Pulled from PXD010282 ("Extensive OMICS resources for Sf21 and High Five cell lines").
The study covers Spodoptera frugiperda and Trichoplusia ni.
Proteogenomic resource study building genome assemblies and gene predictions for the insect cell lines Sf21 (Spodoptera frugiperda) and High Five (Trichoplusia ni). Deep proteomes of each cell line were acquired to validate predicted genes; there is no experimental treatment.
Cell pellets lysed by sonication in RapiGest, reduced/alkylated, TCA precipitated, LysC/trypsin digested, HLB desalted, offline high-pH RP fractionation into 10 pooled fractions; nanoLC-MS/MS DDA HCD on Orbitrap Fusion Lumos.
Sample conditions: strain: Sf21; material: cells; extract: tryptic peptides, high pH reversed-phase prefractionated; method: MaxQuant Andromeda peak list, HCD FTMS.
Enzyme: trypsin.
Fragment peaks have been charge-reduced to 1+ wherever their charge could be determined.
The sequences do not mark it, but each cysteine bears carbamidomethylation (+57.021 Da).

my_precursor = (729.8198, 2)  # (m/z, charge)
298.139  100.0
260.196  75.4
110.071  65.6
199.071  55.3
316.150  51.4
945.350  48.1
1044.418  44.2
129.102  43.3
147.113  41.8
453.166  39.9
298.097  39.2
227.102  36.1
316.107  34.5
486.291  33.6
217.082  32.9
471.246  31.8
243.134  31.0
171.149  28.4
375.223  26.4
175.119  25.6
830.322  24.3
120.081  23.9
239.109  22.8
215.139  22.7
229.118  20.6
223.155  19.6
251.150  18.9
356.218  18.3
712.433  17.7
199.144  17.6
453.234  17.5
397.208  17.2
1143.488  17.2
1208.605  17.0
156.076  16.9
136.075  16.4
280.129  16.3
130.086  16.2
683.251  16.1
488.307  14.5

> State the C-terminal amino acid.
Histidine, H.

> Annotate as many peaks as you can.
156.076 (y1 +H), 316.107 (y2 +C), 453.166 (y3 +H), 683.251 (y5 +TE), 830.322 (y6 +F), 945.350 (y7 +D), 1044.418 (y8 +V), 1143.488 (y9 +V), 217.082 (b2 +ES), 316.150 (b3 +V), 298.097 (y2-H2O), 199.071 (b2-H2O), 298.139 (b3-H2O), 397.208 (b4-H2O), 171.149 (internal VV-CO), 199.144 (internal VV), 110.071 (imm H), 120.081 (imm F)

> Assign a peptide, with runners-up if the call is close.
{"ESVVVDFTEHCH": "99%"}

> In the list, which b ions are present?
b2 and b3.